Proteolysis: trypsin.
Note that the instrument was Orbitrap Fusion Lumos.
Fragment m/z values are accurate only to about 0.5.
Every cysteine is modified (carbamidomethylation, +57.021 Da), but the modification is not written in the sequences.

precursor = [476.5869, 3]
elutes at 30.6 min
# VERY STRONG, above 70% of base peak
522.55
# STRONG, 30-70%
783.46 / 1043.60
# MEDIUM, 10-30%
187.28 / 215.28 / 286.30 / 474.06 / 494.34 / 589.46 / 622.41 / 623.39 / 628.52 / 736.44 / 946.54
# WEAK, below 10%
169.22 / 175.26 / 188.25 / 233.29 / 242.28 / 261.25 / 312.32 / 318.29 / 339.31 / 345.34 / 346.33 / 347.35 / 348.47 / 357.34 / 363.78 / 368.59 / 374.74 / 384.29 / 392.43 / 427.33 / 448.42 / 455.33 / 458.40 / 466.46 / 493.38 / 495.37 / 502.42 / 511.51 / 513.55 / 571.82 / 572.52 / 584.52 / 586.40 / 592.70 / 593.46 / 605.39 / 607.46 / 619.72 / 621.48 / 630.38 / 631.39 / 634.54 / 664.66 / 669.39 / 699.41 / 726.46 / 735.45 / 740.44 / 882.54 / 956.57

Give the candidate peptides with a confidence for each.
{"VDAVPYGHMLVAR": "99%"}

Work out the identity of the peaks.
175.26: y_1 | 187.28: a_2 | 215.28: b_2 | 286.30: b_3 | 345.34: y_3 | 363.78: y_6^2 | 392.43: y_7^2 | 458.40: y_4 | 474.06: y_8^2 | 522.55: y_9^2 | 589.46: y_5 | 607.46: y_11^2 | 726.46: y_6 | 783.46: y_7 | 946.54: y_8 | 1043.60: y_9